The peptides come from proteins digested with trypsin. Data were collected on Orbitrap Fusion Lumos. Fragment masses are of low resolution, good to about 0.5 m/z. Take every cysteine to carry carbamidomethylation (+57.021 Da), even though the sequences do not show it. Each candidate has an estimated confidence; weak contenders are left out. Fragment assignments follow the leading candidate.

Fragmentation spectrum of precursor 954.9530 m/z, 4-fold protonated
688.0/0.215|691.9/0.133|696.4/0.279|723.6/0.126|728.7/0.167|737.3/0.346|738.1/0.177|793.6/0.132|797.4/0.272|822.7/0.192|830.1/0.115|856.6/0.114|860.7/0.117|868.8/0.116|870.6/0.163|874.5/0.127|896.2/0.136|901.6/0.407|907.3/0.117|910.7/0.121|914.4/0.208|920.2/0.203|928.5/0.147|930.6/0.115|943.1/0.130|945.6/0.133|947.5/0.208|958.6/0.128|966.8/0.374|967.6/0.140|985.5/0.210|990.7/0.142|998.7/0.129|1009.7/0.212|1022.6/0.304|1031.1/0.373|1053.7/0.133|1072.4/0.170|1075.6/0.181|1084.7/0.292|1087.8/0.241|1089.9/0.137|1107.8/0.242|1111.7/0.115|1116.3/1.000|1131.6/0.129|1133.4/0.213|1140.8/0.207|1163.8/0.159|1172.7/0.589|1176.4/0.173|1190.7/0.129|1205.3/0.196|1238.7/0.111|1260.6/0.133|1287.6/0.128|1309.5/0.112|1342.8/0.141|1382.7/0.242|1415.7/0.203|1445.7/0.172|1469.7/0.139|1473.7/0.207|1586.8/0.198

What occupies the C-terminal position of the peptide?
It is arginine (R).

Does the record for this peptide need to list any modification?
Yes (oxidation on M34).

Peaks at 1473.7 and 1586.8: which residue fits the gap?
The gap amounts to 113.1; the matching residue is leucine or isoleucine (L/I) at residue mass 113.1.

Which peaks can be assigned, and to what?
1116.3 = y22(2+), 1172.7 = y23(2+), 901.6 = y18(2+), 966.8 = y19(2+), 1031.1 = y20(2+), 737.3 = b13(2+), 696.4 = y6, 797.4 = y7, 1087.8 = y21(2+), 688.0 = b12(2+) or y20(3+), 985.5 = y9, 947.5 = b8, 1473.7 = b13, 1415.7 = y14, 1586.8 = b14, 822.7 = b15(2+), 1075.6 = b9, 1072.4 = y10, 928.5 = y8, 1260.6 = b11, 943.1 = b17(2+), 1287.6 = y12, 1309.5 = b25(2+)

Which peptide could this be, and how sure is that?
GFSEEQLRQGQNVIGLQMGSNKGASQSGMTGYGM[+15.9949]PR
Estimated confidence: very strong

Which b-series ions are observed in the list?
b8, b9, b11, b13, b14, b15, b17 and b25.

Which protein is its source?
Transgelin (TAGLN3, A0A6J0V565), residues 161 to 196.

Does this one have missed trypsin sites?
Count: 2. Location: after R8 and K22.